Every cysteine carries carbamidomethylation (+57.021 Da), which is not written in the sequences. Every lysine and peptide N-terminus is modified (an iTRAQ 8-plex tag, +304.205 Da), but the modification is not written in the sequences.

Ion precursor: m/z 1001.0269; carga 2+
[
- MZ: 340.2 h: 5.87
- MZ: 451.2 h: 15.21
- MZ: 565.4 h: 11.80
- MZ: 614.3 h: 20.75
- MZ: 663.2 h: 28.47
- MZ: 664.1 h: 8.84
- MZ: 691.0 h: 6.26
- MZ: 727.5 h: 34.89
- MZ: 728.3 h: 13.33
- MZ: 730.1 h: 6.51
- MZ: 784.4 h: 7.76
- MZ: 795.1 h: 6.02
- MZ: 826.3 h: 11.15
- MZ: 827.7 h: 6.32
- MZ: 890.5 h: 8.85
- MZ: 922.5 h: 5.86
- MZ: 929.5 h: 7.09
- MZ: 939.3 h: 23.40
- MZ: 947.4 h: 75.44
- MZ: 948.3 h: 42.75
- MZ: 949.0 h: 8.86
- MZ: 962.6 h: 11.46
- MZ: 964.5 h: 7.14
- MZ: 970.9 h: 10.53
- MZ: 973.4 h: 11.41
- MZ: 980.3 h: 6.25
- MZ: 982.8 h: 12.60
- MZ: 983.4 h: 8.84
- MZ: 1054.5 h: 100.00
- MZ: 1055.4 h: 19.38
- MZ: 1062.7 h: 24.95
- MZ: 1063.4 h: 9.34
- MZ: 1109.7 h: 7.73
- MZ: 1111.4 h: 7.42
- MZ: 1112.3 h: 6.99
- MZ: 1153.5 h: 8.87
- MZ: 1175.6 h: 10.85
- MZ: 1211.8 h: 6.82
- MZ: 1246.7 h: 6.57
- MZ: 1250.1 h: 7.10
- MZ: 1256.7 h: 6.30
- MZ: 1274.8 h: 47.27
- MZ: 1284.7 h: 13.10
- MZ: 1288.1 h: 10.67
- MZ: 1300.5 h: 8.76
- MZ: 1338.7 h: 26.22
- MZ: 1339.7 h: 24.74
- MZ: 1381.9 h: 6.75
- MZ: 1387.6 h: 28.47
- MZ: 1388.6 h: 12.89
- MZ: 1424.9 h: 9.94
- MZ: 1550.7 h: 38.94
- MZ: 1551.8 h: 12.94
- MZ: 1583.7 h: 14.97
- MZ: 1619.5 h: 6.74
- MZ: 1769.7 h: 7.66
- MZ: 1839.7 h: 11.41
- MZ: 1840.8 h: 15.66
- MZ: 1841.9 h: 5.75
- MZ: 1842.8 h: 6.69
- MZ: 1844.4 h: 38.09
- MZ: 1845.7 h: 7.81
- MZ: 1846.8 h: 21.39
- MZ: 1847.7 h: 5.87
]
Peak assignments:
451.2  y1 +K
614.3  y2 +Y
890.5  y4 +YL
947.4  y5 +G
1062.7  y6 +D
1175.6  y7 +I
1338.7  y8 +Y
663.2  b3 +NED
826.3  b4 +Y
939.3  b5 +I
1054.5  b6 +D
1111.4  b7 +G
1387.6  b9 +YL
1550.7  b10 +Y
929.5  y5-H2O
922.5  b5-NH3
1256.7  b8-H2O
1246.7  a8
727.5  y3 or y9 2+
664.1  b3 iso1
948.3  y5 iso1
1055.4  b6 iso1
1339.7  y8 iso1
1388.6  b9 iso1
1551.8  b10 iso1
Putative IDs:
#1 NEDYIDGYLYK (confidence 99%)
Modifications: only the fixed ones
Chemical formula: C78[13C]14H137N19[15N]2O28
Bonds covered: 7 of 10
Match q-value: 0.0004
Source protein: Transcription elongation factor SPT5 (SPT5, P27692)
Residues whose order the peaks leave open: N1-D3, Y8-L9

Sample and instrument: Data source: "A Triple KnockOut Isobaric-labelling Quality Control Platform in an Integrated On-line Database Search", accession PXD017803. The sample under study is from Saccharomyces cerevisiae. Proteins were digested with trypsin. Fragmented by CID. Low-resolution MS/MS; allow 0.5 m/z on fragment masses.